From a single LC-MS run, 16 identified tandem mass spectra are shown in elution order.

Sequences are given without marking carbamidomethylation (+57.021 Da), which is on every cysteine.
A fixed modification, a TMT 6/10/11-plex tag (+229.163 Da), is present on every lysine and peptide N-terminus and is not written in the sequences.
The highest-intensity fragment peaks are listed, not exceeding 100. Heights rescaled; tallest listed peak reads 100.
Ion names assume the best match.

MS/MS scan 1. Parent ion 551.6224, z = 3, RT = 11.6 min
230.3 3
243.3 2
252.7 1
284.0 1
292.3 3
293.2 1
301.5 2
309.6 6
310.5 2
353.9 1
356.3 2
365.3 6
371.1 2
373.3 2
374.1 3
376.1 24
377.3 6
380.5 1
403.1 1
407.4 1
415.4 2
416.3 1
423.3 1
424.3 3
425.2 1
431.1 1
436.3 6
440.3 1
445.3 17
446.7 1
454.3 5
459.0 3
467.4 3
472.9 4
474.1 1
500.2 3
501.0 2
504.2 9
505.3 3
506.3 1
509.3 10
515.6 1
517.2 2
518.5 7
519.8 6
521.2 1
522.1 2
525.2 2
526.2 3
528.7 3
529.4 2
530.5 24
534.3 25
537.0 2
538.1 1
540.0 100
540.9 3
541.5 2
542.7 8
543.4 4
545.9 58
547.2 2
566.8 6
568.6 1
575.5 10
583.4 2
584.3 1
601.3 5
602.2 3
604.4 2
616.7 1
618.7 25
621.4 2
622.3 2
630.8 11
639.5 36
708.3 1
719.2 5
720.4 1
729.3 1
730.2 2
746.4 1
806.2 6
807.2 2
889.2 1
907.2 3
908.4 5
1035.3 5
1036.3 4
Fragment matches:
  376.1 y1
  504.2 y2
  309.6 y3++
  424.3 y5++
  525.2 y7++
  517.2 b3
  719.2 b5
  806.2 b6
  454.3 b7++
  1035.3 b8
  575.5 b9++
  639.5 b10++
  445.3 b7-H2O++
  509.3 b8-H2O++
  545.9 prec-H2O+++
  377.3 y1 M+1
  505.3 y2 M+1
  807.2 b6 M+1
  1036.3 b8 M+1
Assignment: TDASDSTQNQK
Estimated confidence: near certain, 99%
Calculated mass: 1651.8419 Da; Share of listed intensity explained: 39%; Bond coverage: 8 of 10

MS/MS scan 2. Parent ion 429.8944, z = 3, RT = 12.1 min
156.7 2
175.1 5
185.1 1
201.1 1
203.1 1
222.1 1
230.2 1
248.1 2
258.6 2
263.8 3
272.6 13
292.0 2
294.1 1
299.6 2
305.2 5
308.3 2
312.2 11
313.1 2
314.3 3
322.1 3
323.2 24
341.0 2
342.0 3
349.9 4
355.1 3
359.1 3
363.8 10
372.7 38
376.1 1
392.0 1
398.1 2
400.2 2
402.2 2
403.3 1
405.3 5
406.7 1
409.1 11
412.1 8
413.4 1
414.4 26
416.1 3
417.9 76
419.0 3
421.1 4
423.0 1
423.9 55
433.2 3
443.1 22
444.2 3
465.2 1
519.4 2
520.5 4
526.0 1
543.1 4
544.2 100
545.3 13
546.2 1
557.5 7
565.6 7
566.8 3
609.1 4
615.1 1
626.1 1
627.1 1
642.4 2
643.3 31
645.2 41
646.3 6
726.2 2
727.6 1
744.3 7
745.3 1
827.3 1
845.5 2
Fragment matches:
  175.1 y1
  312.2 y2
  443.1 y3
  272.6 y4++
  645.2 y5
  323.2 y5++
  359.1 b1
  416.1 b2
  643.3 b4
  322.1 b4++
  398.1 b2-H2O
  414.4 b6-H2O++
  363.8 b5-H2O++ or y6-H2O++
  372.7 y6++ or b5++
  544.2 y4 or b3
  423.9 prec-H2O+++
  444.2 y3 M+1
  646.3 y5 M+1
Assignment: EGQVTTMHR
Estimated confidence: near certain, 99%
Calculated mass: 1286.6604 Da; Share of listed intensity explained: 63%; Bond coverage: 7 of 8

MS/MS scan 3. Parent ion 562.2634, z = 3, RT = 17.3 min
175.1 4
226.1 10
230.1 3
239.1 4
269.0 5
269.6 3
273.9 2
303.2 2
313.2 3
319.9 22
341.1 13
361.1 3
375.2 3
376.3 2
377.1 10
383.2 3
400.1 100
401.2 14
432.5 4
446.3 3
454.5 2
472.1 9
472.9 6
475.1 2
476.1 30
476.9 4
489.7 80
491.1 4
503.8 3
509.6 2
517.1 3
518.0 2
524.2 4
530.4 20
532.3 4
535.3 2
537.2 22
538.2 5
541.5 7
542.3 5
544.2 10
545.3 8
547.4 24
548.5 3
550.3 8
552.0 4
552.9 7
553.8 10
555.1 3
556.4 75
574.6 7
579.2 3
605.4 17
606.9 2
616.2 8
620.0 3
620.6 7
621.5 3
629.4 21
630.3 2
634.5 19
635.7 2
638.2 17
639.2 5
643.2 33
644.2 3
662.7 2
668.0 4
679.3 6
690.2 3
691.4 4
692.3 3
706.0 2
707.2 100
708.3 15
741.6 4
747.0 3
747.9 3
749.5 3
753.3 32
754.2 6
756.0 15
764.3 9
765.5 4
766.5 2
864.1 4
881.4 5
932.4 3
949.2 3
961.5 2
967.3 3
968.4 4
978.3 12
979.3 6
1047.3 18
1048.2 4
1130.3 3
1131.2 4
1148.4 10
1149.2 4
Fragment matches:
  400.1 y3
  537.2 y4
  638.2 y5
  753.3 y6
  377.1 y6++
  978.3 y8
  489.7 y8++
  605.4 y10++
  662.7 y11++
  361.1 b1
  476.1 b2
  707.2 b4
  932.4 b6
  1047.3 b7
  1148.4 b8
  643.2 b9++
  756.0 b11++
  556.4 prec-H2O+++
  401.2 y3 M+1
  476.9 b2 M+1
  538.2 y4 M+1
  639.2 y5 M+1
  708.3 b4 M+1
  754.2 y6 M+1
  979.3 y8 M+1
  1048.2 b7 M+1
  1149.2 b8 M+1
Assignment: MDACPQDTHPQR
Estimated confidence: near certain, 99%
Calculated mass: 1683.7660 Da; Share of listed intensity explained: 62%; Bond coverage: 8 of 11

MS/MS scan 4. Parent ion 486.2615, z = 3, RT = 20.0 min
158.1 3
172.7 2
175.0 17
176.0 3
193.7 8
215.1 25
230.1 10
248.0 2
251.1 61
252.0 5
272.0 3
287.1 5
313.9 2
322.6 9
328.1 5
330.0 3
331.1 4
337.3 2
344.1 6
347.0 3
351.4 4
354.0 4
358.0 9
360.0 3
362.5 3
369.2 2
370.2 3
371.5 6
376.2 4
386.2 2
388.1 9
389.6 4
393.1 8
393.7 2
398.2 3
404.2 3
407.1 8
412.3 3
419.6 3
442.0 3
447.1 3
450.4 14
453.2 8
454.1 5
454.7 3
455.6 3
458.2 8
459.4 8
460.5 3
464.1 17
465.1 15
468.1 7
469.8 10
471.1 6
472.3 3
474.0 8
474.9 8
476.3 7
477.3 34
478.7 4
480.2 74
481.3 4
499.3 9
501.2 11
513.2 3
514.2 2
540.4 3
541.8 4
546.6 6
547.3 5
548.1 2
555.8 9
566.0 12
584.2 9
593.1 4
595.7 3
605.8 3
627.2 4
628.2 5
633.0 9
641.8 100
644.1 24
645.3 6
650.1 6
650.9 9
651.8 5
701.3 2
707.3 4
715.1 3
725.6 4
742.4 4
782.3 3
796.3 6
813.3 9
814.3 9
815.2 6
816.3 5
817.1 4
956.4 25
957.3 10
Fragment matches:
  175.0 y1
  347.0 y3
  644.1 y6
  322.6 y6++
  358.0 y7++
  956.4 y10
  478.7 y10++
  386.2 b1
  193.7 b1++
  501.2 b2
  251.1 b2++
  813.3 b6
  499.3 b8++
  555.8 b9++
  584.2 b10++
  641.8 b11++
  272.0 y2-H2O
  469.8 y10-H2O++
  480.2 prec-H2O+++
  957.3 y10 M+1
Assignment: RDPGSAPSLGDR
Estimated confidence: near certain, 99%
Calculated mass: 1455.7633 Da; Share of listed intensity explained: 47%; Bond coverage: 8 of 11

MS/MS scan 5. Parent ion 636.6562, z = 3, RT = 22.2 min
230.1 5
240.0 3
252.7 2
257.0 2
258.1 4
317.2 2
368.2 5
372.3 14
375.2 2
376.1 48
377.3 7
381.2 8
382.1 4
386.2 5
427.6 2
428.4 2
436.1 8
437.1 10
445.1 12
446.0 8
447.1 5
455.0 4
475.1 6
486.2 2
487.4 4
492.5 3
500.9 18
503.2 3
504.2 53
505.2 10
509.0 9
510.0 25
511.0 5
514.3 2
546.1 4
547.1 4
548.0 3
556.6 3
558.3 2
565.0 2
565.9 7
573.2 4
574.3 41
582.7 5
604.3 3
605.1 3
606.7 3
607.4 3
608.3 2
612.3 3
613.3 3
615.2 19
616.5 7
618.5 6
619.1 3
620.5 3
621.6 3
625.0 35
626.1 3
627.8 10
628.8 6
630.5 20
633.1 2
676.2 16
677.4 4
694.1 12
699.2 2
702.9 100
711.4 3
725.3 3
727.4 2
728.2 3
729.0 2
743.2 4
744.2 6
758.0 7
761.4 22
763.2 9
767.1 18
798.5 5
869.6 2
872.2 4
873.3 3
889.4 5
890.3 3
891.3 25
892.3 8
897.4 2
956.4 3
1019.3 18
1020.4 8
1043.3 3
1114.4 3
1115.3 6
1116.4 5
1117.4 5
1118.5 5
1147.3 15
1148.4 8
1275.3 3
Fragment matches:
  376.1 y1
  504.2 y2
  761.4 y4
  889.4 y5
  445.1 y5++
  509.0 y6++
  573.2 y7++
  547.1 b3
  676.2 b4
  763.2 b5
  891.3 b6
  1019.3 b7
  510.0 b7++
  1147.3 b8
  574.3 b8++
  702.9 b10++
  767.1 b11++
  486.2 y2-H2O
  615.2 y3-H2O
  743.2 y4-H2O
  437.1 b6-H2O++
  630.5 prec-H2O+++
  377.3 y1 M+1
  505.2 y2 M+1
  677.4 b4 M+1
  890.3 y5 M+1
  892.3 b6 M+1
  1020.4 b7 M+1
  1148.4 b8 M+1
Assignment: MGEESQQQQEQK
Estimated confidence: near certain, 99%
Calculated mass: 1906.9460 Da; Share of listed intensity explained: 61%; Bond coverage: 8 of 11

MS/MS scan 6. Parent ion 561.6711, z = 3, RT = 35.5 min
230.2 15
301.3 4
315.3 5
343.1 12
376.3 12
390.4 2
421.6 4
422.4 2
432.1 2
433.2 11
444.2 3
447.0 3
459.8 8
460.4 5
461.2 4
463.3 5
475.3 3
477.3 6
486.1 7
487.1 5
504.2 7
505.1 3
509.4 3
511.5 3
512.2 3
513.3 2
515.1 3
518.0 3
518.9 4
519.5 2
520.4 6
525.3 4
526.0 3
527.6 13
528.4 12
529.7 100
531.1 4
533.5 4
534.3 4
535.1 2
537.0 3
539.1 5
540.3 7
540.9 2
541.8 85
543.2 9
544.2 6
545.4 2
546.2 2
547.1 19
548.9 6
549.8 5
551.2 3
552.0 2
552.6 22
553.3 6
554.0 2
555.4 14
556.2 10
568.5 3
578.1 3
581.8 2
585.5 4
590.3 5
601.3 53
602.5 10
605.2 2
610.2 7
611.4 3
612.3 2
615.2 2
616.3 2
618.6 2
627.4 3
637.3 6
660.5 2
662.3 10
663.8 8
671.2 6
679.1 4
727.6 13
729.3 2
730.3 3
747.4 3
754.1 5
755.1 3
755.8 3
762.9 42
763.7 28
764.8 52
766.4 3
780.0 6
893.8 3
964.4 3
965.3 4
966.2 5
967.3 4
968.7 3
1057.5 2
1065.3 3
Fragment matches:
  376.3 y1
  433.2 y2
  504.2 y3
  601.3 y4
  730.3 y5
  343.1 b1
  627.4 b3
  541.8 b7++
  662.3 y10-NH3++ or y10-H2O++
  505.1 y3 M+1
Assignment: IQRPTQEPAGK
Estimated confidence: very likely, 95%
Calculated mass: 1681.9881 Da; Share of listed intensity explained: 24%; Bond coverage: 7 of 10

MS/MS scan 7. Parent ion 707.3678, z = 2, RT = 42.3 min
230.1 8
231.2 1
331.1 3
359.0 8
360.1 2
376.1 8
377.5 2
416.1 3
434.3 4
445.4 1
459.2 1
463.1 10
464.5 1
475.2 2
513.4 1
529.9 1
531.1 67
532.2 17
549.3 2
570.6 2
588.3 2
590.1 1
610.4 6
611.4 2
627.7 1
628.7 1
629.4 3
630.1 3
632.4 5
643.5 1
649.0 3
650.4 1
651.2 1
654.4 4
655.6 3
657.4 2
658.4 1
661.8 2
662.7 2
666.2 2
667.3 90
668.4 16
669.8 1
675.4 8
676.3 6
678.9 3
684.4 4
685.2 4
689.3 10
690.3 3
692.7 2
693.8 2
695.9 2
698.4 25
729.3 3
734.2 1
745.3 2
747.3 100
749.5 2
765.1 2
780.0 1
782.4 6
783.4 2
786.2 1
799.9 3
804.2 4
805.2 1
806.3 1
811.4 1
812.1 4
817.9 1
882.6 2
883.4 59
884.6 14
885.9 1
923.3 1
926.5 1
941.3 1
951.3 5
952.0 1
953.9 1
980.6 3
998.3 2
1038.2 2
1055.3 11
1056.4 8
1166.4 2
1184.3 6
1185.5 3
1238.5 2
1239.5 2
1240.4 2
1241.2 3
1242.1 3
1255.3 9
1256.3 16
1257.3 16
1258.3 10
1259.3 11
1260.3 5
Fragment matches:
  376.1 y1
  463.1 y2
  610.4 y3
  667.3 y4
  782.4 y5
  883.4 y6
  998.3 y7
  1055.3 y8
  359.0 b1
  416.1 b2
  531.1 b3
  632.4 b4
  747.3 b5
  804.2 b6
  951.3 b7
  729.3 b5-H2O
  331.1 a1
  698.4 prec-H2O++
  360.1 b1 M+1
  532.2 b3 M+1
  611.4 y3 M+1
  668.4 y4 M+1
  783.4 y5 M+1
  805.2 b6 M+1
  884.6 y6 M+1
  1056.4 y8 M+1
Assignment: EGDTDGFSK
Estimated confidence: near certain, 99%
Calculated mass: 1412.7189 Da; Share of listed intensity explained: 67%; Bond coverage: 8 of 8

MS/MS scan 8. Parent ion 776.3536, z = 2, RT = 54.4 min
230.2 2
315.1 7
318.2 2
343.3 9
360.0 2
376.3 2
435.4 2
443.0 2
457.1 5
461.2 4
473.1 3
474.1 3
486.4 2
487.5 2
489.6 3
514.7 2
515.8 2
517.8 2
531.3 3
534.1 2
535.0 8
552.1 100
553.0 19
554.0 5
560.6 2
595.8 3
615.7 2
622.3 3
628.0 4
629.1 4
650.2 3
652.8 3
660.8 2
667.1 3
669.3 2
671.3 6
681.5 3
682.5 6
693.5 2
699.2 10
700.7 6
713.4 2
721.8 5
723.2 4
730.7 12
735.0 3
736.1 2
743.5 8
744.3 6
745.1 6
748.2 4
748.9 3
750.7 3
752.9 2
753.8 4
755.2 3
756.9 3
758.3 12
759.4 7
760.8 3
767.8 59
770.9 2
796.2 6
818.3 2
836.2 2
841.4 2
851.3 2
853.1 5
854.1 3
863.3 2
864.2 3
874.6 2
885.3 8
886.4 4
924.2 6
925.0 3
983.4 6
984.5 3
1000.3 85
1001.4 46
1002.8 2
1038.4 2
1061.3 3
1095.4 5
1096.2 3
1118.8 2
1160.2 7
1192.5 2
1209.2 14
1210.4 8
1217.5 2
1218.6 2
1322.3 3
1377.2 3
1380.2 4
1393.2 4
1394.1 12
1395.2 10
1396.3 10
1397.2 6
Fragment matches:
  552.1 y4
  667.1 y5
  853.1 y6
  924.2 y7
  1095.4 y9
  1209.2 y10
  343.3 b1
  457.1 b2
  699.2 b5
  885.3 b6
  1000.3 b7
  1217.5 b9
  534.1 y4-H2O
  535.0 y4-NH3
  983.4 b7-NH3
  315.1 a1
  671.3 a5
  553.0 y4 M+1
  854.1 y6 M+1
  886.4 b6 M+1
  925.0 y7 M+1
  984.5 b7-NH3 M+1
  1001.4 b7 M+1
  1096.2 y9 M+1
Assignment: LNGNAWDCGCR
Estimated confidence: near certain, 99%
Calculated mass: 1550.6921 Da; Share of listed intensity explained: 51%; Bond coverage: 7 of 10

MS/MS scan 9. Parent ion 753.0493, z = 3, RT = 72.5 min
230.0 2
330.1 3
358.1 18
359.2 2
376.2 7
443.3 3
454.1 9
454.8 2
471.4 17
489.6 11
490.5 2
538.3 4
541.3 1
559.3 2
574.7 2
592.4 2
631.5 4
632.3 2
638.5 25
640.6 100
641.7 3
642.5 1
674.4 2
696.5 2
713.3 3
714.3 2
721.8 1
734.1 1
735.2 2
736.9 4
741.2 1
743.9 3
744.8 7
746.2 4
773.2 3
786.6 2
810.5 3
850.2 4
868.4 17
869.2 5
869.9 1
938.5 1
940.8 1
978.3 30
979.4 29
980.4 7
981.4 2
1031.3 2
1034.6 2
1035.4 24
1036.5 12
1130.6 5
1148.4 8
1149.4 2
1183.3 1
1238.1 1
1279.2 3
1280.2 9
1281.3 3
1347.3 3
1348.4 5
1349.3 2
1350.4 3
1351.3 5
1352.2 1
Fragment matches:
  640.6 y13++
  773.2 y16++
  850.2 y18++
  559.3 b3
  713.3 b5
  810.5 b6
  454.1 b7++
  978.3 b8
  631.5 y13-H2O++
  638.5 b4-H2O
Assignment: VETPGPPAPPPDSGPPASSDR
Estimated confidence: very likely, 90%
Calculated mass: 2256.1225 Da; Share of listed intensity explained: 41%; Bond coverage: 5 of 20

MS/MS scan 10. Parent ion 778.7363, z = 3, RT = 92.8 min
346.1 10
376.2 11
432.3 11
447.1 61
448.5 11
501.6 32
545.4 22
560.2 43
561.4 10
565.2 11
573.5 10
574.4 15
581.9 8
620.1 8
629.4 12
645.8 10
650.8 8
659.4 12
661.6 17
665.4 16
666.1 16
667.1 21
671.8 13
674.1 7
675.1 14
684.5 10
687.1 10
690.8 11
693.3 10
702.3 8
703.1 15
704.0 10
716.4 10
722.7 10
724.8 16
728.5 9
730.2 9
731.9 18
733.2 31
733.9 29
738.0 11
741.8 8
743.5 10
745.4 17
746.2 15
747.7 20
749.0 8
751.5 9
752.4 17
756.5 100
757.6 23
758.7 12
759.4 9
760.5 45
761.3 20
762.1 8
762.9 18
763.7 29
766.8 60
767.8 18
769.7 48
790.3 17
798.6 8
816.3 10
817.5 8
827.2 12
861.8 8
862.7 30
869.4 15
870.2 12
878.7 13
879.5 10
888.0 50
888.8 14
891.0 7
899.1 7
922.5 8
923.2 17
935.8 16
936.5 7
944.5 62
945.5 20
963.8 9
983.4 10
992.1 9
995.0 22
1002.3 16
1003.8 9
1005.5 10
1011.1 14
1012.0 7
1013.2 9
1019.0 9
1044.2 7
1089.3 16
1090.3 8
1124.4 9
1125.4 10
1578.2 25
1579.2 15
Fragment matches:
  346.1 y3
  447.1 y4
  560.2 y5
  659.4 y6
  756.5 y7
  869.4 y8
  667.1 y12++
  702.3 y13++
  1003.8 y19++
  629.4 b4
  730.2 b5
  501.6 b8++
  733.2 b12++
  888.0 b15++
  944.5 b16++
  757.6 y7 M+1
Assignment: VTQATSNASNDM(+15.99)LPVITGNR
Estimated confidence: near certain, 99%
Calculated mass: 2333.1848 Da; Share of listed intensity explained: 30%; Bond coverage: 11 of 19

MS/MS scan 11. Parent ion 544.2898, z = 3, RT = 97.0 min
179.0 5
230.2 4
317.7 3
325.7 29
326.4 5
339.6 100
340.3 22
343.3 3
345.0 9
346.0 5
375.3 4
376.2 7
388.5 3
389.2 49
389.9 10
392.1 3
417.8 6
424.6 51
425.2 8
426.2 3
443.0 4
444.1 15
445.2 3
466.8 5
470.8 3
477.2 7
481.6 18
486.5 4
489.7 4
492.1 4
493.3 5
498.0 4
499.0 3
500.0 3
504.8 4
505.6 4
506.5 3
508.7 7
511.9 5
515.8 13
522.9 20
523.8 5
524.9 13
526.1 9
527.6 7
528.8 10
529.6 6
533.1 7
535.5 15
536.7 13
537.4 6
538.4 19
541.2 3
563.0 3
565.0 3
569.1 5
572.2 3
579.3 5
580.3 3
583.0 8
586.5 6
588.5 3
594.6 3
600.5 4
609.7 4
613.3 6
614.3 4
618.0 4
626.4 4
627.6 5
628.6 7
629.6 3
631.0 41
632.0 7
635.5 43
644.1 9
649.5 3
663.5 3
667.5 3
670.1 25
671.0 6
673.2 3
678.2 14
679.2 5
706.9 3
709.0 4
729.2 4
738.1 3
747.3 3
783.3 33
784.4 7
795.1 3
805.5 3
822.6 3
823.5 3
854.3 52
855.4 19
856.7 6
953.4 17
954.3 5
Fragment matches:
  583.0 y4
  670.1 y5
  783.3 y6
  854.3 y7
  953.4 y8
  644.1 y11++
  345.0 b1
  444.1 b2
  541.2 b3
  678.2 b4
  339.6 b4++
  389.2 b5++
  424.6 b6++
  481.6 b7++
  524.9 b8++
  515.8 b8-H2O++
  538.4 prec-H2O+++
  445.2 b2 M+1
  671.0 y5 M+1
  679.2 b4 M+1
  784.4 y6 M+1
  855.4 y7 M+1
  954.3 y8 M+1
Assignment: DVPHVALSCTFR
Estimated confidence: near certain, 98%
Calculated mass: 1629.8500 Da; Share of listed intensity explained: 50%; Bond coverage: 8 of 11

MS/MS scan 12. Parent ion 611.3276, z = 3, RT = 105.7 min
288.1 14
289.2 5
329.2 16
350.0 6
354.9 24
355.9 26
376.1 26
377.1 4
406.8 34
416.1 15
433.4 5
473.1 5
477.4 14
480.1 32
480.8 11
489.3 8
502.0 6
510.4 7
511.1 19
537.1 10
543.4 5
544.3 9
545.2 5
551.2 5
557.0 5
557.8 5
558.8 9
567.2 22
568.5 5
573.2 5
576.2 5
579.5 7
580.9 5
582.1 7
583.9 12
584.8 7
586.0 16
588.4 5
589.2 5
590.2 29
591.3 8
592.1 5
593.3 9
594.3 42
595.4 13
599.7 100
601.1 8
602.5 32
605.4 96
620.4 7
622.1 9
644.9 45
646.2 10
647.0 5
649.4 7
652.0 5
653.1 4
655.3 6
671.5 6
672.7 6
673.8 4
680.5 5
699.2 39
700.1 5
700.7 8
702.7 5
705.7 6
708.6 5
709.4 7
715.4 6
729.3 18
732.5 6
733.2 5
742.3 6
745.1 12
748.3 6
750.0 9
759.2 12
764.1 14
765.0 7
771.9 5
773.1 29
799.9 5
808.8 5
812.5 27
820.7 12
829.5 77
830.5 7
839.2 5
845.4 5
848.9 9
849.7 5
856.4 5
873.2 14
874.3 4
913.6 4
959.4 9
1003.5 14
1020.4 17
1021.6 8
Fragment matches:
  288.1 y2
  416.1 y3
  544.3 y4
  759.2 y6
  873.2 y7
  1020.4 y8
  511.1 y8++
  567.2 y9++
  329.2 b1
  699.2 b4
  812.5 b5
  406.8 b5++
  959.4 b6
  480.1 b6++
  537.1 b7++
  594.3 b8++
  644.9 b9++
  773.1 b11++
  829.5 b12++
  605.4 prec-H2O+++
  700.1 b4 M+1
  874.3 y7 M+1
Assignment: VPCILM(+15.99)NNTQQLR
Estimated confidence: near certain, 99%
Calculated mass: 1830.9647 Da; Share of listed intensity explained: 44%; Bond coverage: 10 of 12

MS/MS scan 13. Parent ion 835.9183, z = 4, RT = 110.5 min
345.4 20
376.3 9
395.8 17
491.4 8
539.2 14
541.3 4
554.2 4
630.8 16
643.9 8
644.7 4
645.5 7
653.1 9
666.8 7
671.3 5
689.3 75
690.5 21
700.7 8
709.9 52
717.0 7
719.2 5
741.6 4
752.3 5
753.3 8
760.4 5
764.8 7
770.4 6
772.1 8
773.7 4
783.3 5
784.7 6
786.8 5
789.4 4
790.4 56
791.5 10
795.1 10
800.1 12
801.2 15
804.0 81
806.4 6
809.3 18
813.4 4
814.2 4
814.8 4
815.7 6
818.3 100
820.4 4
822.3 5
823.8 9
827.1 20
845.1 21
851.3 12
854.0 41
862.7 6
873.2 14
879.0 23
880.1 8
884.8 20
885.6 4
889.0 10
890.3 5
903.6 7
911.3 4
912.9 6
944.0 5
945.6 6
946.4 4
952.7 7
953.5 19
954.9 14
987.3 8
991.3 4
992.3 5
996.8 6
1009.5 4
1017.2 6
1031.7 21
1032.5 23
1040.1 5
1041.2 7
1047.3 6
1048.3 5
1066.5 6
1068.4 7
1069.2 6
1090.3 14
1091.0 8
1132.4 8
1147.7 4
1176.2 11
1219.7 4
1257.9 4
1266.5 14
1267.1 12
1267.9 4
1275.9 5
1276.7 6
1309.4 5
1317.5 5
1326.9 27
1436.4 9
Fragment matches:
  376.3 y1
  491.4 y2
  689.3 y4
  345.4 y4++
  790.4 y5
  395.8 y5++
  903.6 y6
  630.8 y10++
  818.3 y14++
  889.0 y16++
  1009.5 y18++
  890.3 b5
  954.9 b16++
  1091.0 b19++
  1326.9 b24++
  1267.1 b23-H2O++
  690.5 y4 M+1
  791.5 y5 M+1
Assignment: ICEEETGSTSIQAADSTAVNGSITPTDK
Estimated confidence: near certain, 99%
Calculated mass: 3339.6394 Da; Share of listed intensity explained: 34%; Bond coverage: 12 of 27

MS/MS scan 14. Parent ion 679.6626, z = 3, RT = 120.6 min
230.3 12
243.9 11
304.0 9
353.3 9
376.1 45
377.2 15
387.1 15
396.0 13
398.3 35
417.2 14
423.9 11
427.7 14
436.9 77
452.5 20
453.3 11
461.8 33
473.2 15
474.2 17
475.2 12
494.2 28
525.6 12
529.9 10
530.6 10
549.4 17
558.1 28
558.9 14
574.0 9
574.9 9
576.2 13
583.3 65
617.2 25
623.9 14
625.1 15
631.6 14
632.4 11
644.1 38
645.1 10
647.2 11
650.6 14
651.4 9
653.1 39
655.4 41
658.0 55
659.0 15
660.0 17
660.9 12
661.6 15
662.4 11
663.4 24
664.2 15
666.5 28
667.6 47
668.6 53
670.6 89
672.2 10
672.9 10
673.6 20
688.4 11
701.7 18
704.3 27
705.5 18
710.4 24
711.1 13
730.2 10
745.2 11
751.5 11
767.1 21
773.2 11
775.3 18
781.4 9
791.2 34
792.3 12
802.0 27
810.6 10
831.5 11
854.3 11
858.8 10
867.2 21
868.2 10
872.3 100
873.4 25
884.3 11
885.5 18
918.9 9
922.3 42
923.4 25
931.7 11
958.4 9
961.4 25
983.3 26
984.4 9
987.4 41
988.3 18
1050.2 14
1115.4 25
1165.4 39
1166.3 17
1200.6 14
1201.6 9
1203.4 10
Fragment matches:
  304.0 y2
  417.2 y3
  617.2 y5
  688.4 y6
  775.3 y7
  872.3 y8
  436.9 y8++
  987.4 y9
  494.2 y9++
  1115.4 y10
  623.9 y11++
  667.6 y12++
  576.2 b2
  704.3 b3
  791.2 b4
  922.3 b5
  461.8 b5++
  1165.4 b7
  583.3 b7++
  631.6 b8++
  773.2 b4-H2O
  792.3 b4 M+1
  873.4 y8 M+1
  923.4 b5 M+1
  988.3 y9 M+1
  1166.3 b7 M+1
Assignment: WCQSMQDPSASLLER
Estimated confidence: near certain, 99%
Calculated mass: 2035.9658 Da; Share of listed intensity explained: 37%; Bond coverage: 11 of 14

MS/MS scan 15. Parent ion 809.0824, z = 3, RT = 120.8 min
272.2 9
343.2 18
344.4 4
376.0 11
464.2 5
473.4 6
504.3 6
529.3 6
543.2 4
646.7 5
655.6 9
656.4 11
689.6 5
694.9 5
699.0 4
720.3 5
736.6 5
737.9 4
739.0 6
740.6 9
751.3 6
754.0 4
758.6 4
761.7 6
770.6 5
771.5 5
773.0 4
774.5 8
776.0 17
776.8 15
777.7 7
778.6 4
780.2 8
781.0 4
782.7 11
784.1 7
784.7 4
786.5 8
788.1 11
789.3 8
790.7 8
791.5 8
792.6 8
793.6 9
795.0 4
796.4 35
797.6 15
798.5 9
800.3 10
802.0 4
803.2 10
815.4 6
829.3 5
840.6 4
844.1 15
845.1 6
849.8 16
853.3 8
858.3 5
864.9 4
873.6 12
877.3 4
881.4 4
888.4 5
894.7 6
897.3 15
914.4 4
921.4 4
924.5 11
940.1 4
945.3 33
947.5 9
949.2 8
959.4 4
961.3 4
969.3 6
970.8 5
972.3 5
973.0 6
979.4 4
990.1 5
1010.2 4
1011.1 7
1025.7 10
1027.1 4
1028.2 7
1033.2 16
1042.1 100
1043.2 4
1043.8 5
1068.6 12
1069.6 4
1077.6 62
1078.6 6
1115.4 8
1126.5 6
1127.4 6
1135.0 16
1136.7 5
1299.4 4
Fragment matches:
  272.2 y2
  343.2 y3
  529.3 y4
  796.4 y7
  924.5 y9
  1126.5 y11
  858.3 b8
  945.3 b9
  844.1 b18++
  1042.1 b21++
  1077.6 b22++
  1033.2 b21-H2O++
  1068.6 b22-H2O++
  803.2 prec-H2O+++
  797.6 y7 M+1
Assignment: SVGPGSSGSPGSLDSGAGPLWAPR
Estimated confidence: near certain, 99%
Calculated mass: 2424.2236 Da; Share of listed intensity explained: 38%; Bond coverage: 9 of 23

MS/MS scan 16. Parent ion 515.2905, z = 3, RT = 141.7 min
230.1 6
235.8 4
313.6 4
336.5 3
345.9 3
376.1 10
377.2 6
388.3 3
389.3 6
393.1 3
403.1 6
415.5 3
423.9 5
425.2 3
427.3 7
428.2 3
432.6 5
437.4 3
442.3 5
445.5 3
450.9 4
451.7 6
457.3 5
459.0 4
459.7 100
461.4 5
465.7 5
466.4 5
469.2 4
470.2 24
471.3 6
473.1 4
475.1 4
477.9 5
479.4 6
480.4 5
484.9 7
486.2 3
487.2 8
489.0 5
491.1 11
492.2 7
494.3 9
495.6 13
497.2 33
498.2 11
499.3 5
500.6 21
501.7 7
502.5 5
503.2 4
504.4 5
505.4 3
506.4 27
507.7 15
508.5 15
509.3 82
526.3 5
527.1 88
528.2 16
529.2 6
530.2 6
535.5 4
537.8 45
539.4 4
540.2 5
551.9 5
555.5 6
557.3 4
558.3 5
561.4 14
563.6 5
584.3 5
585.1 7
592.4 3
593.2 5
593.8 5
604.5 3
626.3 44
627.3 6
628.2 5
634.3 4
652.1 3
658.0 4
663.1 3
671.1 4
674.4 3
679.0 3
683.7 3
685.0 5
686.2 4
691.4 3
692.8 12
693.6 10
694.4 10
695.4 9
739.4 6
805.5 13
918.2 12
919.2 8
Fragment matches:
  470.2 y4
  527.1 y5
  626.3 y6
  739.4 y7
  691.4 b4
  805.5 b5
  918.2 b6
  459.7 b6++
  537.8 b8++
  487.2 b3-H2O
  471.3 y4 M+1
  528.2 y5 M+1
  627.3 y6 M+1
  919.2 b6 M+1
Assignment: SMGWNLVGPVVR
Estimated confidence: very likely, 95%
Calculated mass: 1542.8544 Da; Share of listed intensity explained: 38%; Bond coverage: 5 of 11

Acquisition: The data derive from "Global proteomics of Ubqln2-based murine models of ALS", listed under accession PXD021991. Organisms in this study: Homo sapiens and Mus musculus. The protease here was trypsin. These are CID spectra. The fragment scans are low resolution (about ±0.5 m/z).